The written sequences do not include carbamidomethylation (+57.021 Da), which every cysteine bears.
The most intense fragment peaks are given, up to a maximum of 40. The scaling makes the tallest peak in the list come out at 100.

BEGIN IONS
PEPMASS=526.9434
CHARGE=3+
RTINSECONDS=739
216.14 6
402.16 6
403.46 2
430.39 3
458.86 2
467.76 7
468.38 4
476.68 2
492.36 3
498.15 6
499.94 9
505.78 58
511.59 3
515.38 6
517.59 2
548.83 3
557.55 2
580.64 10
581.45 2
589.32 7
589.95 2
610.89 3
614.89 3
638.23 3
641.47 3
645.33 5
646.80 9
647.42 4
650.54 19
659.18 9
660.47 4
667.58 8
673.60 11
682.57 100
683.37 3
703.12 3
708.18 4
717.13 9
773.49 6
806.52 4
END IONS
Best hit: SKADQDKM[Oxidation]TQALVK (99%)
Modifications: oxidation on M8
Formula: C65H115N19O24S
Share of listed intensity explained: 58%
Backbone bonds with an ion: 9 of 13
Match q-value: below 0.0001
Species: Staphylococcus aureus
Order not shown by the fragments: S1-K2, Q5-D6, M8-Q10
Ion assignments:
  430.39 y(4)
  806.52 y(7)
  467.76 y(8)++
  589.32 y(10)++
  646.80 y(11)++
  682.57 y(12)++
  216.14 b(2)
  402.16 b(4)
  645.33 b(6)
  773.49 b(7)
  610.89 b(11)++
  667.58 b(12)++
  717.13 b(13)++
  641.47 y(6)-H2O
  673.60 y(12)-H2O++
  580.64 y(10)-H2O++ or y(10)-NH3++
  659.18 y(6) or b(12)-NH3++

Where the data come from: Organism(s): Staphylococcus aureus subsp. aureus str. Newman. Recorded for this sample: strain: Newman; material: cells; medium: chemically defined medium without methionine; treatment: methionine addition after methionine deprivation; dose: 10 mM methionine; time: 60 min after methionine addition; method: Orbitrap Elite, label-free. Proteins were proteolysed with trypsin. MS2 fragmentation method: CID. MS2 resolution: low (0.5 m/z tolerance).